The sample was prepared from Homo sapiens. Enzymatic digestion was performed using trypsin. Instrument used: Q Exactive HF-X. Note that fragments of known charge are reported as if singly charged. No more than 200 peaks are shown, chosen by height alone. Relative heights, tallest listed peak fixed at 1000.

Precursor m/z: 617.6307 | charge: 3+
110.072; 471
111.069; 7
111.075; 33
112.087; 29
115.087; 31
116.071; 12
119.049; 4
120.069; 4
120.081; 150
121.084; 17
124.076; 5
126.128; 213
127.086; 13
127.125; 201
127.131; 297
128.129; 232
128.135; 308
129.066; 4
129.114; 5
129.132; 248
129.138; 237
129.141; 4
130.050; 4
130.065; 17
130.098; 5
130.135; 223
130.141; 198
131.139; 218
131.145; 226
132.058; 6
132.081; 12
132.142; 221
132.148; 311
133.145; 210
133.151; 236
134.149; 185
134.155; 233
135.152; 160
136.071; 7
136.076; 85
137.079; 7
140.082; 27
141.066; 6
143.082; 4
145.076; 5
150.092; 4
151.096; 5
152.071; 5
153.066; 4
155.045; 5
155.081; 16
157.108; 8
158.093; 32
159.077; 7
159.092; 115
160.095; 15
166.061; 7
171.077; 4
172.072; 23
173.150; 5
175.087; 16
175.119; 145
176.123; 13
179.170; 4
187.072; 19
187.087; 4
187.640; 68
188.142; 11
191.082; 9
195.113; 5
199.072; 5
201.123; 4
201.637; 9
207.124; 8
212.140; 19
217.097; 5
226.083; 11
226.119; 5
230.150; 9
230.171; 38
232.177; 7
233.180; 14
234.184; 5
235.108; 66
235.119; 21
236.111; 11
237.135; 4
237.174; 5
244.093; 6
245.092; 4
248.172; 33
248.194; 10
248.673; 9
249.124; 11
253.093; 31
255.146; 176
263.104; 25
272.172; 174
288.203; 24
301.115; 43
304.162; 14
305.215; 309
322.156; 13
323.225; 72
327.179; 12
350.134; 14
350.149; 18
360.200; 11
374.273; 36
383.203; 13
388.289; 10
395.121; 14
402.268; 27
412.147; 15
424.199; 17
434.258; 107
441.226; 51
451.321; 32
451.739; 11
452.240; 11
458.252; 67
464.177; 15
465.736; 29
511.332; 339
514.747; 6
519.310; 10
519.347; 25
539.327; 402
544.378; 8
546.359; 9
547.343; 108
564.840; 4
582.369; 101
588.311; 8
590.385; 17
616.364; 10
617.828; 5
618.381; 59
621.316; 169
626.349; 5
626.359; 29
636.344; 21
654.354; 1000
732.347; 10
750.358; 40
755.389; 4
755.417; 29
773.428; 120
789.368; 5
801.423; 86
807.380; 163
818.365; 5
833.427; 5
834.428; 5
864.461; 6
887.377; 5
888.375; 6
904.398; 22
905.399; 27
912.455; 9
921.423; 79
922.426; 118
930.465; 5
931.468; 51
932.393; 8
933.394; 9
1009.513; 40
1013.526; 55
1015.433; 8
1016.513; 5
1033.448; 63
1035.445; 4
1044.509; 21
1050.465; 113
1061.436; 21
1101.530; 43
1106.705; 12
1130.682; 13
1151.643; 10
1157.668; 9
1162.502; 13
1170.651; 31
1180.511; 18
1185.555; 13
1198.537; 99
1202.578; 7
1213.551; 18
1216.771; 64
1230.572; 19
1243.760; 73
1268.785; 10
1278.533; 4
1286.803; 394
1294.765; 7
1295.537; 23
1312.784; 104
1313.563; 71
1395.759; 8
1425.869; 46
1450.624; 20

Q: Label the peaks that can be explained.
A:
mz,ion
175.119,y1
272.172,y2
458.252,y3
621.316,y4
750.358,y5
807.380,y6
921.423,y7
1050.465,y8
402.268,b1
539.327,b2
654.354,b3
801.423,b4
930.465,b5
465.736,b5(2+)
1044.509,b6
1101.530,b7
1230.572,b8
157.108,y1-H2O
158.093,y1-NH3
255.146,y2-NH3
441.226,y3-NH3
732.347,y5-H2O
789.368,y6-H2O
904.398,y7-NH3
1033.448,y8-NH3
1180.511,y9-NH3
1295.537,y10-NH3
636.344,b3-H2O
912.455,b5-H2O
1213.551,b8-NH3
374.273,a1
511.332,a2
626.359,a3
773.428,a4
1016.513,a6
1202.578,a8
159.077,internal GE-CO
172.072,internal NG
187.072,internal GE
226.083,internal EN-H2O
235.108,internal DF-CO
244.093,internal EN
253.093,internal HD
263.104,internal DF
301.115,internal ENG
322.156,internal YW-CO
350.134,internal GEY
350.149,internal YW
464.177,internal NGEY
110.072,imm. H
112.087,imm. R-NH3
120.081,imm. F
129.114,imm. R
136.076,imm. Y
159.092,imm. W
305.215,intact tag
126.128,tag reporter
127.125,tag reporter
127.131,tag reporter
128.129,tag reporter
128.135,tag reporter
129.132,tag reporter
129.138,tag reporter
129.141,tag reporter
130.135,tag reporter
130.141,tag reporter
131.139,tag reporter
131.145,tag reporter
132.142,tag reporter
132.148,tag reporter
133.145,tag reporter
133.151,tag reporter
134.149,tag reporter
134.155,tag reporter
135.152,tag reporter
111.075,imm. H+i
121.084,imm. F+i
137.079,imm. Y+i
160.095,imm. W+i
176.123,y1+i
236.111,internal DF-CO+i

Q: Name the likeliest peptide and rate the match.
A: (+304.21)-PHDFENGEYWPR
Confidence in the match: confident